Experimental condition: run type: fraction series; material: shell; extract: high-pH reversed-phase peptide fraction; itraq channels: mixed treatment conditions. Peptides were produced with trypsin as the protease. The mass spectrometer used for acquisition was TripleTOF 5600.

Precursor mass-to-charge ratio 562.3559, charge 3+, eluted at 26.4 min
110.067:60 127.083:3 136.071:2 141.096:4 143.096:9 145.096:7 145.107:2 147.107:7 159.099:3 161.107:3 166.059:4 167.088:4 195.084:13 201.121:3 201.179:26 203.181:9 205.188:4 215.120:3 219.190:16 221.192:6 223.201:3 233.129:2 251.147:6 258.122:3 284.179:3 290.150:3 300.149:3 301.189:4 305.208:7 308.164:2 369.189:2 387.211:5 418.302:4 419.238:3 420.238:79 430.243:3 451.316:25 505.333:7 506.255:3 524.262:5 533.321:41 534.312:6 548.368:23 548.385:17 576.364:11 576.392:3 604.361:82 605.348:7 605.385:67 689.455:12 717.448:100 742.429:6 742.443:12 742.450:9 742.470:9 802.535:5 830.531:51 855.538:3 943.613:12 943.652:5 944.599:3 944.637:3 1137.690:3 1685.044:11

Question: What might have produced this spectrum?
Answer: [+304.2054]-DLALIIHGPK[+304.2054]
How sure: almost certain, 99%
Other contenders: n/a

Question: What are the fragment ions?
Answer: 451.316 [y1]; 548.368 [y2]; 605.385 [y3]; 742.450 [y4]; 855.538 [y5]; 420.238 [b1]; 533.321 [b2]; 604.361 [b3]; 717.448 [b4]; 830.531 [b5]; 943.613 [b6]; 1137.690 [b8]; 505.333 [a2]; 576.364 [a3]; 802.535 [a5]; 1685.044 [prec]; 251.147 [internal IH]

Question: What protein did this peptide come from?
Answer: Isocitrate dehydrogenase [NADP] (Ahy_A07g032256, A0A444YCA5), residues 376 to 385.

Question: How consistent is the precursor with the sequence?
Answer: The calculated m/z is 562.3572, so the error is -2.3 ppm.